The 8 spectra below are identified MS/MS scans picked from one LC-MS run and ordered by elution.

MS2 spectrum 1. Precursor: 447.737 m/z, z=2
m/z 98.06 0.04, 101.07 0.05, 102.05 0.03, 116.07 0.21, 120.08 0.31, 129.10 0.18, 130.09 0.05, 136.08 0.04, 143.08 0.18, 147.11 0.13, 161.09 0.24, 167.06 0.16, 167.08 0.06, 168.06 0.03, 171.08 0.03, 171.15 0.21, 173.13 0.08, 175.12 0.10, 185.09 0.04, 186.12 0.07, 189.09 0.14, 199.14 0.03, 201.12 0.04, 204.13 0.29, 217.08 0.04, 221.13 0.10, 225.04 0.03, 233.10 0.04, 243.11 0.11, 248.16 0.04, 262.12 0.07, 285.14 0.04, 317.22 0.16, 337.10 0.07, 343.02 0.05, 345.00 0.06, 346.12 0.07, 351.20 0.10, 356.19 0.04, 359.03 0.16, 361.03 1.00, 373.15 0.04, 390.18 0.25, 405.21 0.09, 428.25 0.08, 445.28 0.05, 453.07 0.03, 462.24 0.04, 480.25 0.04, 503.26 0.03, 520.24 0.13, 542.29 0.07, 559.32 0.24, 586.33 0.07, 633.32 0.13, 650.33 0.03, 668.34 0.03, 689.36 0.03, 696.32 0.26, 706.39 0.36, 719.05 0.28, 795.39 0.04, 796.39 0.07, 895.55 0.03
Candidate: STFNQIGK
Probability correct: 99%
Also possible: none
Peak labels:
m/z 98.06 0.04 = none, 101.07 0.05 = Q immonium, 102.05 0.03 = none, 116.07 0.21 = none, 120.08 0.31 = F immonium, 129.10 0.18 = y1-H2O, 130.09 0.05 = y1-NH3, 136.08 0.04 = none, 143.08 0.18 = none, 147.11 0.13 = y1, 161.09 0.24 = a2, 167.06 0.16 = none, 167.08 0.06 = none, 168.06 0.03 = none, 171.08 0.03 = b2-H2O, 171.15 0.21 = none, 173.13 0.08 = none, 175.12 0.10 = none, 185.09 0.04 = none, 186.12 0.07 = y2-H2O, 189.09 0.14 = b2, 199.14 0.03 = none, 201.12 0.04 = none, 204.13 0.29 = y2, 217.08 0.04 = none, 221.13 0.10 = none, 225.04 0.03 = none, 233.10 0.04 = none, 243.11 0.11 = none, 248.16 0.04 = none, 262.12 0.07 = none, 285.14 0.04 = none, 317.22 0.16 = y3, 337.10 0.07 = none, 343.02 0.05 = none, 345.00 0.06 = none, 346.12 0.07 = none, 351.20 0.10 = none, 356.19 0.04 = int(NQI), 359.03 0.16 = none, 361.03 1.00 = none, 373.15 0.04 = none, 390.18 0.25 = int(FNQ), 405.21 0.09 = none, 428.25 0.08 = y4-NH3, 445.28 0.05 = y4, 453.07 0.03 = none, 462.24 0.04 = none, 480.25 0.04 = none, 503.26 0.03 = int(FNQI), 520.24 0.13 = none, 542.29 0.07 = y5-NH3, 559.32 0.24 = y5, 586.33 0.07 = none, 633.32 0.13 = none, 650.33 0.03 = none, 668.34 0.03 = none, 689.36 0.03 = y6-NH3, 696.32 0.26 = none, 706.39 0.36 = y6, 719.05 0.28 = none, 795.39 0.04 = none, 796.39 0.07 = none, 895.55 0.03 = none

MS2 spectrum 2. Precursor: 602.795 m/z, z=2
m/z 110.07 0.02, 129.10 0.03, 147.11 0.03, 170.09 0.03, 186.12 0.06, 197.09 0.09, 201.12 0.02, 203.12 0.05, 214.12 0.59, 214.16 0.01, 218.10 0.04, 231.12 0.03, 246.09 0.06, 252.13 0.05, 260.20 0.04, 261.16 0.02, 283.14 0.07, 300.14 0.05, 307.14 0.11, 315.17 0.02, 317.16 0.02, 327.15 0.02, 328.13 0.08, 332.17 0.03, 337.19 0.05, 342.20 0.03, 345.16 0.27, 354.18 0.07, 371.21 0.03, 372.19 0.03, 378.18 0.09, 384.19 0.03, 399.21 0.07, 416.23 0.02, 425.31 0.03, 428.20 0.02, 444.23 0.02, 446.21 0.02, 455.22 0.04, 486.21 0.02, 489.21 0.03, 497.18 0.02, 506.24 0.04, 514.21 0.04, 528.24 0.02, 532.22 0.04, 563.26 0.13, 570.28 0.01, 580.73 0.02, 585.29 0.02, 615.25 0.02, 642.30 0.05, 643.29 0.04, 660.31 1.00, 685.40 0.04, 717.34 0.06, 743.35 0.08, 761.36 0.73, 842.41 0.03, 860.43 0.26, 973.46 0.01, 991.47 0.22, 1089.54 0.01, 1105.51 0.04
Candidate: VNMVTPGQAC[+57.0215]K
Probability correct: 99%
Also possible: none
Peak labels:
m/z 110.07 0.02 = none, 129.10 0.03 = y1-H2O, 147.11 0.03 = y1, 170.09 0.03 = none, 186.12 0.06 = a2, 197.09 0.09 = b2-NH3, 201.12 0.02 = int(VT), 203.12 0.05 = int(MV-CO), 214.12 0.59 = b2, 214.16 0.01 = none, 218.10 0.04 = int(NM-CO), 231.12 0.03 = int(MV), 246.09 0.06 = int(NM), 252.13 0.05 = none, 260.20 0.04 = none, 261.16 0.02 = none, 283.14 0.07 = int(PGQ), 300.14 0.05 = none, 307.14 0.11 = y2, 315.17 0.02 = none, 317.16 0.02 = a3, 327.15 0.02 = b3-H2O, 328.13 0.08 = b3-NH3, 332.17 0.03 = int(MVT), 337.19 0.05 = none, 342.20 0.03 = none, 345.16 0.27 = b3, 354.18 0.07 = int(PGQA), 371.21 0.03 = none, 372.19 0.03 = none, 378.18 0.09 = y3, 384.19 0.03 = int(TPGQ), 399.21 0.07 = none, 416.23 0.02 = a4, 425.31 0.03 = none, 428.20 0.02 = none, 444.23 0.02 = b4, 446.21 0.02 = int(NMVT), 455.22 0.04 = none, 486.21 0.02 = none, 489.21 0.03 = y4-NH3, 497.18 0.02 = none, 506.24 0.04 = y4, 514.21 0.04 = int(PGQAC[+57.0215]), 528.24 0.02 = b5-NH3, 532.22 0.04 = none, 563.26 0.13 = y5, 570.28 0.01 = none, 580.73 0.02 = none, 585.29 0.02 = none, 615.25 0.02 = none, 642.30 0.05 = none, 643.29 0.04 = y6-NH3, 660.31 1.00 = y6, 685.40 0.04 = none, 717.34 0.06 = none, 743.35 0.08 = y7-H2O, 761.36 0.73 = y7, 842.41 0.03 = y8-H2O, 860.43 0.26 = y8, 973.46 0.01 = y9-H2O, 991.47 0.22 = y9, 1089.54 0.01 = none, 1105.51 0.04 = y10

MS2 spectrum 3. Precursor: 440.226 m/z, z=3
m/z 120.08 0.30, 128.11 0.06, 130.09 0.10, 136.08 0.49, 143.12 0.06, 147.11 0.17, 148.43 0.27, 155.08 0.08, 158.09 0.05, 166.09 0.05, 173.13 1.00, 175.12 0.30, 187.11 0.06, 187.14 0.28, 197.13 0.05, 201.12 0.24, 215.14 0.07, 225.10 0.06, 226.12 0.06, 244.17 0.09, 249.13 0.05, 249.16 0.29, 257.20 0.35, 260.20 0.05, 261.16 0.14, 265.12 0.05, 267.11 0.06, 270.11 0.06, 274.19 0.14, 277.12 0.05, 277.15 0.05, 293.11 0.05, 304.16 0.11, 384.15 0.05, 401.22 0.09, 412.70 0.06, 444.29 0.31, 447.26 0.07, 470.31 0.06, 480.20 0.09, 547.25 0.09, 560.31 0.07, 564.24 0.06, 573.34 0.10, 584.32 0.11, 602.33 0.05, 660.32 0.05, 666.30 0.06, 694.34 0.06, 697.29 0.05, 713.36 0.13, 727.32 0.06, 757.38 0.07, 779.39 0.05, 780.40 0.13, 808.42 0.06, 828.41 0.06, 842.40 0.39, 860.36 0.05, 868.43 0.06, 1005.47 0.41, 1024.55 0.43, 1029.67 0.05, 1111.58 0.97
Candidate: SILYEEHSVNK
Probability correct: 99%
Also possible: none
Peak labels:
m/z 120.08 0.30 = none, 128.11 0.06 = none, 130.09 0.10 = y1-NH3, 136.08 0.49 = Y immonium, 143.12 0.06 = none, 147.11 0.17 = y1, 148.43 0.27 = none, 155.08 0.08 = none, 158.09 0.05 = none, 166.09 0.05 = none, 173.13 1.00 = a2, 175.12 0.30 = none, 187.11 0.06 = none, 187.14 0.28 = none, 197.13 0.05 = none, 201.12 0.24 = b2, 215.14 0.07 = none, 225.10 0.06 = none, 226.12 0.06 = none, 244.17 0.09 = none, 249.13 0.05 = none, 249.16 0.29 = none, 257.20 0.35 = none, 260.20 0.05 = none, 261.16 0.14 = y2, 265.12 0.05 = none, 267.11 0.06 = none, 270.11 0.06 = none, 274.19 0.14 = none, 277.12 0.05 = none, 277.15 0.05 = none, 293.11 0.05 = none, 304.16 0.11 = none, 384.15 0.05 = none, 401.22 0.09 = none, 412.70 0.06 = y7-H2O 2+, 444.29 0.31 = none, 447.26 0.07 = y4, 470.31 0.06 = none, 480.20 0.09 = none, 547.25 0.09 = none, 560.31 0.07 = none, 564.24 0.06 = none, 573.34 0.10 = none, 584.32 0.11 = y5, 602.33 0.05 = none, 660.32 0.05 = none, 666.30 0.06 = none, 694.34 0.06 = none, 697.29 0.05 = none, 713.36 0.13 = y6, 727.32 0.06 = none, 757.38 0.07 = none, 779.39 0.05 = none, 780.40 0.13 = none, 808.42 0.06 = none, 828.41 0.06 = none, 842.40 0.39 = y7, 860.36 0.05 = none, 868.43 0.06 = none, 1005.47 0.41 = y8, 1024.55 0.43 = none, 1029.67 0.05 = none, 1111.58 0.97 = none

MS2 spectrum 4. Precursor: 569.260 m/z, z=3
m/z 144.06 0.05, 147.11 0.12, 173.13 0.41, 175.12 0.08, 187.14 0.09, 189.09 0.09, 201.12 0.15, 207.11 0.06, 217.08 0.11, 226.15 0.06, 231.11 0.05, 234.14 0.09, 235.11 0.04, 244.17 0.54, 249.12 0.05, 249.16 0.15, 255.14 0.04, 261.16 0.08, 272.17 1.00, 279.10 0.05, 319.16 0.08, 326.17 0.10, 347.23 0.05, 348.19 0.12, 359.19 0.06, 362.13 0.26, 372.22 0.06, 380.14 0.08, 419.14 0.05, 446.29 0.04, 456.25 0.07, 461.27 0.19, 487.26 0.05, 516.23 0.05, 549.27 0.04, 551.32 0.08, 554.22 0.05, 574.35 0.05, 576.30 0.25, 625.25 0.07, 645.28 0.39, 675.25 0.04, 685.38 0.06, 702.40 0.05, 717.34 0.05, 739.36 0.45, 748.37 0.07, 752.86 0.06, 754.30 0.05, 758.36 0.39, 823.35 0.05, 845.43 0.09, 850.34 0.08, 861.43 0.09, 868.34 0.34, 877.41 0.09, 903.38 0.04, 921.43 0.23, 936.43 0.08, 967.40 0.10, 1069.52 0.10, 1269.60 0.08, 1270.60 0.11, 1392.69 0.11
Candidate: GEHTEAEGGVYDISNK
Probability correct: 99%
Also possible: none
Peak labels:
m/z 144.06 0.05 = none, 147.11 0.12 = y1, 173.13 0.41 = none, 175.12 0.08 = none, 187.14 0.09 = none, 189.09 0.09 = none, 201.12 0.15 = none, 207.11 0.06 = none, 217.08 0.11 = none, 226.15 0.06 = none, 231.11 0.05 = none, 234.14 0.09 = none, 235.11 0.04 = none, 244.17 0.54 = none, 249.12 0.05 = none, 249.16 0.15 = none, 255.14 0.04 = none, 261.16 0.08 = y2, 272.17 1.00 = none, 279.10 0.05 = none, 319.16 0.08 = none, 326.17 0.10 = none, 347.23 0.05 = none, 348.19 0.12 = y3, 359.19 0.06 = none, 362.13 0.26 = none, 372.22 0.06 = none, 380.14 0.08 = none, 419.14 0.05 = none, 446.29 0.04 = none, 456.25 0.07 = none, 461.27 0.19 = y4, 487.26 0.05 = none, 516.23 0.05 = none, 549.27 0.04 = none, 551.32 0.08 = none, 554.22 0.05 = b5, 574.35 0.05 = none, 576.30 0.25 = y5, 625.25 0.07 = b6, 645.28 0.39 = none, 675.25 0.04 = none, 685.38 0.06 = none, 702.40 0.05 = none, 717.34 0.05 = none, 739.36 0.45 = y6, 748.37 0.07 = none, 752.86 0.06 = none, 754.30 0.05 = b7, 758.36 0.39 = none, 823.35 0.05 = none, 845.43 0.09 = none, 850.34 0.08 = b9-H2O, 861.43 0.09 = none, 868.34 0.34 = b9, 877.41 0.09 = none, 903.38 0.04 = none, 921.43 0.23 = none, 936.43 0.08 = none, 967.40 0.10 = b10, 1069.52 0.10 = none, 1269.60 0.08 = none, 1270.60 0.11 = none, 1392.69 0.11 = none

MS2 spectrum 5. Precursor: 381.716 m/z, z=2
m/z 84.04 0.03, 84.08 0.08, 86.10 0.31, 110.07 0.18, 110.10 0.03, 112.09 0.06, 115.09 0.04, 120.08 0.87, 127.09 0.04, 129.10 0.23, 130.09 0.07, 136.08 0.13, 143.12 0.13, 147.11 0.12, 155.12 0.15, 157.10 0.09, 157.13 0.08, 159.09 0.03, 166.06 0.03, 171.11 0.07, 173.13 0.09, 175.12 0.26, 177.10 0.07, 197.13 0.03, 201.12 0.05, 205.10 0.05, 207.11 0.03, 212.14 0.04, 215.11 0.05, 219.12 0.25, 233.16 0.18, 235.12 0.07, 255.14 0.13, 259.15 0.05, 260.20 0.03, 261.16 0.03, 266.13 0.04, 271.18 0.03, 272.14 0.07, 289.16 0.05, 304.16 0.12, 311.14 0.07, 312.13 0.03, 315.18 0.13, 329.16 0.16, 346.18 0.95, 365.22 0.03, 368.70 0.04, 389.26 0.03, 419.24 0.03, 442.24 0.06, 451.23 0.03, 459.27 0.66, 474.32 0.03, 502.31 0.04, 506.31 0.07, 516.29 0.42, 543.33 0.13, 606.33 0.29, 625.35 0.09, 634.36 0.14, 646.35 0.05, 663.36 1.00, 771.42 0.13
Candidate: VGFLGGGR
Probability correct: 99%
Also possible: none
Peak labels:
m/z 84.04 0.03 = none, 84.08 0.08 = none, 86.10 0.31 = L/I immonium, 110.07 0.18 = none, 110.10 0.03 = none, 112.09 0.06 = R-NH3 immonium, 115.09 0.04 = none, 120.08 0.87 = F immonium, 127.09 0.04 = none, 129.10 0.23 = a2, 130.09 0.07 = none, 136.08 0.13 = none, 143.12 0.13 = int(LG-CO), 147.11 0.12 = none, 155.12 0.15 = none, 157.10 0.09 = b2, 157.13 0.08 = none, 159.09 0.03 = none, 166.06 0.03 = none, 171.11 0.07 = int(LG), 173.13 0.09 = none, 175.12 0.26 = y1, 177.10 0.07 = int(GF-CO), 197.13 0.03 = none, 201.12 0.05 = none, 205.10 0.05 = int(GF), 207.11 0.03 = none, 212.14 0.04 = none, 215.11 0.05 = y2-NH3, 219.12 0.25 = none, 233.16 0.18 = int(FL-CO), 235.12 0.07 = none, 255.14 0.13 = none, 259.15 0.05 = none, 260.20 0.03 = none, 261.16 0.03 = int(FL), 266.13 0.04 = none, 271.18 0.03 = none, 272.14 0.07 = y3-NH3, 289.16 0.05 = y3, 304.16 0.12 = b3, 311.14 0.07 = none, 312.13 0.03 = none, 315.18 0.13 = none, 329.16 0.16 = y4-NH3, 346.18 0.95 = y4, 365.22 0.03 = none, 368.70 0.04 = none, 389.26 0.03 = none, 419.24 0.03 = none, 442.24 0.06 = y5-NH3, 451.23 0.03 = none, 459.27 0.66 = y5, 474.32 0.03 = none, 502.31 0.04 = none, 506.31 0.07 = none, 516.29 0.42 = none, 543.33 0.13 = none, 606.33 0.29 = y6, 625.35 0.09 = none, 634.36 0.14 = none, 646.35 0.05 = none, 663.36 1.00 = y7, 771.42 0.13 = none

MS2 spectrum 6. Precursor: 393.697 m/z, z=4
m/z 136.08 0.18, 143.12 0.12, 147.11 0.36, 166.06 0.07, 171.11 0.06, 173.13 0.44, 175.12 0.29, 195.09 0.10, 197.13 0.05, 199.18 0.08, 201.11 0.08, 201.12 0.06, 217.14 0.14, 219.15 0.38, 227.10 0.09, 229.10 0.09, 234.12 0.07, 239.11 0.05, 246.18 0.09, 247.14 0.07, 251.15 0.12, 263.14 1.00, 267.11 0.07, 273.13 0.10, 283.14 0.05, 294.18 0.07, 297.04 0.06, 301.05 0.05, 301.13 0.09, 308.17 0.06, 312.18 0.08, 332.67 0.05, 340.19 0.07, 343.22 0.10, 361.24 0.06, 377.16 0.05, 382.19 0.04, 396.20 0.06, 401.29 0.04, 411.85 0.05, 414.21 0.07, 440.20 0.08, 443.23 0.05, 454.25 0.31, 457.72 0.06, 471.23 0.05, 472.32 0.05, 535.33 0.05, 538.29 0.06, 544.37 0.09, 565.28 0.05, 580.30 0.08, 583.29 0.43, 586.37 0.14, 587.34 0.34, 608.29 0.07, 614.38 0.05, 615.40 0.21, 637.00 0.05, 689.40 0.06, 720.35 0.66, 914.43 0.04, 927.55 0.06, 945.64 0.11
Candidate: MLHYLGHHEAAHR
Probability correct: 99%
Also possible: none
Peak labels:
m/z 136.08 0.18 = Y immonium, 143.12 0.12 = none, 147.11 0.36 = none, 166.06 0.07 = none, 171.11 0.06 = none, 173.13 0.44 = none, 175.12 0.29 = y1, 195.09 0.10 = none, 197.13 0.05 = none, 199.18 0.08 = none, 201.11 0.08 = none, 201.12 0.06 = none, 217.14 0.14 = a2, 219.15 0.38 = none, 227.10 0.09 = none, 229.10 0.09 = none, 234.12 0.07 = none, 239.11 0.05 = none, 246.18 0.09 = none, 247.14 0.07 = none, 251.15 0.12 = none, 263.14 1.00 = none, 267.11 0.07 = none, 273.13 0.10 = b4 2+, 283.14 0.05 = y5-H2O 2+, 294.18 0.07 = none, 297.04 0.06 = none, 301.05 0.05 = none, 301.13 0.09 = none, 308.17 0.06 = int(LGH), 312.18 0.08 = y2, 332.67 0.05 = y11 4+, 340.19 0.07 = none, 343.22 0.10 = none, 361.24 0.06 = none, 377.16 0.05 = none, 382.19 0.04 = b3, 396.20 0.06 = none, 401.29 0.04 = none, 411.85 0.05 = none, 414.21 0.07 = int(LHY), 440.20 0.08 = none, 443.23 0.05 = none, 454.25 0.31 = y4, 457.72 0.06 = y8 2+, 471.23 0.05 = int(HYLG), 472.32 0.05 = none, 535.33 0.05 = none, 538.29 0.06 = none, 544.37 0.09 = none, 565.28 0.05 = y5-H2O, 580.30 0.08 = none, 583.29 0.43 = y5, 586.37 0.14 = none, 587.34 0.34 = none, 608.29 0.07 = none, 614.38 0.05 = none, 615.40 0.21 = none, 637.00 0.05 = none, 689.40 0.06 = none, 720.35 0.66 = y6, 914.43 0.04 = y8, 927.55 0.06 = none, 945.64 0.11 = none

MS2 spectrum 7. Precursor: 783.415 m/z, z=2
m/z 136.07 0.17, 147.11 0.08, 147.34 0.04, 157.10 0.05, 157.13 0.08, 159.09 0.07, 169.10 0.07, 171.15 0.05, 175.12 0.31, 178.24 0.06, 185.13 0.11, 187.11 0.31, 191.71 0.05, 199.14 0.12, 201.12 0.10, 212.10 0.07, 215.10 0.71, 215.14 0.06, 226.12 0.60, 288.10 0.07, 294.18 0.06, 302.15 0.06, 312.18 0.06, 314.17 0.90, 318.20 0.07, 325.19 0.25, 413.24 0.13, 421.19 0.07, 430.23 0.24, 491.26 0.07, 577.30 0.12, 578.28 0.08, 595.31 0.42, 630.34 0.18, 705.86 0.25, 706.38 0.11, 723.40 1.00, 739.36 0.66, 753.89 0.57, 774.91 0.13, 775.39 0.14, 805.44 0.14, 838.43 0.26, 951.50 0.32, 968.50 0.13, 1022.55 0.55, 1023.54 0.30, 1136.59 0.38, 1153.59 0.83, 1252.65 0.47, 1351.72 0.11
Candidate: DVVVMALDKPWHR
Probability correct: 99%
Also possible: none
Peak labels:
m/z 136.07 0.17 = none, 147.11 0.08 = none, 147.34 0.04 = none, 157.10 0.05 = none, 157.13 0.08 = int(AL-CO), 159.09 0.07 = W immonium, 169.10 0.07 = none, 171.15 0.05 = int(VV-CO), 175.12 0.31 = y1, 178.24 0.06 = none, 185.13 0.11 = int(AL), 187.11 0.31 = a2, 191.71 0.05 = none, 199.14 0.12 = int(VV), 201.12 0.10 = none, 212.10 0.07 = none, 215.10 0.71 = b2, 215.14 0.06 = none, 226.12 0.60 = none, 288.10 0.07 = none, 294.18 0.06 = none, 302.15 0.06 = int(VMA), 312.18 0.06 = y2, 314.17 0.90 = b3, 318.20 0.07 = none, 325.19 0.25 = none, 413.24 0.13 = b4, 421.19 0.07 = int(PWH), 430.23 0.24 = none, 491.26 0.07 = none, 577.30 0.12 = y9 2+, 578.28 0.08 = y4-NH3, 595.31 0.42 = y4, 630.34 0.18 = none, 705.86 0.25 = none, 706.38 0.11 = y5-NH3, 723.40 1.00 = y5, 739.36 0.66 = none, 753.89 0.57 = none, 774.91 0.13 = prec-NH3 2+, 775.39 0.14 = none, 805.44 0.14 = none, 838.43 0.26 = y6, 951.50 0.32 = none, 968.50 0.13 = none, 1022.55 0.55 = y8, 1023.54 0.30 = none, 1136.59 0.38 = none, 1153.59 0.83 = y9, 1252.65 0.47 = y10, 1351.72 0.11 = y11

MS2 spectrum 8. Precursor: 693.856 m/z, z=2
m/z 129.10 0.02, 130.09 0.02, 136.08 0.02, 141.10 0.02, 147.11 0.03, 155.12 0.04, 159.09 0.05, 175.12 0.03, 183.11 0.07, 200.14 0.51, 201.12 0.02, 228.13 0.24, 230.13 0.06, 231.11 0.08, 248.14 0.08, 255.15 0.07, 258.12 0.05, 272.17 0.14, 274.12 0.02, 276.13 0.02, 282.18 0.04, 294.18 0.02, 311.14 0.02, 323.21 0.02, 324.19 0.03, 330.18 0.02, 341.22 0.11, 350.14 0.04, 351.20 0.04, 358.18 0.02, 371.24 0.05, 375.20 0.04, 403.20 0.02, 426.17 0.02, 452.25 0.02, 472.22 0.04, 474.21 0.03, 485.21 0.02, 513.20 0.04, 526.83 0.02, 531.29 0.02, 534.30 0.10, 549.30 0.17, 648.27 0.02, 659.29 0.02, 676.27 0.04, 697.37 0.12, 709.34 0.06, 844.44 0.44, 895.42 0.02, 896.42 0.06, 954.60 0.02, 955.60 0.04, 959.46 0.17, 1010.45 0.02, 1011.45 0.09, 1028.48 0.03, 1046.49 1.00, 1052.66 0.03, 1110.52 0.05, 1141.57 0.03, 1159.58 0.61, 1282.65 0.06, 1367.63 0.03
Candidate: NLISDFYYVPR
Probability correct: 99%
Also possible: none
Peak labels:
m/z 129.10 0.02 = none, 130.09 0.02 = none, 136.08 0.02 = Y immonium, 141.10 0.02 = none, 147.11 0.03 = none, 155.12 0.04 = none, 159.09 0.05 = none, 175.12 0.03 = y1, 183.11 0.07 = int(IS-H2O), 200.14 0.51 = a2, 201.12 0.02 = int(IS), 228.13 0.24 = b2, 230.13 0.06 = none, 231.11 0.08 = none, 248.14 0.08 = none, 255.15 0.07 = y2-NH3, 258.12 0.05 = none, 272.17 0.14 = y2, 274.12 0.02 = none, 276.13 0.02 = none, 282.18 0.04 = none, 294.18 0.02 = none, 311.14 0.02 = int(FY), 323.21 0.02 = b3-H2O, 324.19 0.03 = b3-NH3, 330.18 0.02 = none, 341.22 0.11 = b3, 350.14 0.04 = int(SDF), 351.20 0.04 = none, 358.18 0.02 = none, 371.24 0.05 = y3, 375.20 0.04 = none, 403.20 0.02 = none, 426.17 0.02 = int(DFY), 452.25 0.02 = none, 472.22 0.04 = none, 474.21 0.03 = int(FYY), 485.21 0.02 = none, 513.20 0.04 = int(SDFY), 526.83 0.02 = none, 531.29 0.02 = none, 534.30 0.10 = y4, 549.30 0.17 = none, 648.27 0.02 = none, 659.29 0.02 = none, 676.27 0.04 = none, 697.37 0.12 = y5, 709.34 0.06 = none, 844.44 0.44 = y6, 895.42 0.02 = none, 896.42 0.06 = none, 954.60 0.02 = none, 955.60 0.04 = none, 959.46 0.17 = y7, 1010.45 0.02 = none, 1011.45 0.09 = none, 1028.48 0.03 = y8-H2O, 1046.49 1.00 = y8, 1052.66 0.03 = none, 1110.52 0.05 = none, 1141.57 0.03 = y9-H2O, 1159.58 0.61 = y9, 1282.65 0.06 = none, 1367.63 0.03 = none

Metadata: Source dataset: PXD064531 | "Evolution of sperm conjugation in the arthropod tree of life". Experimental condition: organism: Cuerna striata; material: spermatostyles (pooled from several males); extract: SDS-PAGE gel slice, in-gel tryptic digest; fraction: gel slice 3. Digestion: trypsin. The instrument was Orbitrap Fusion Lumos.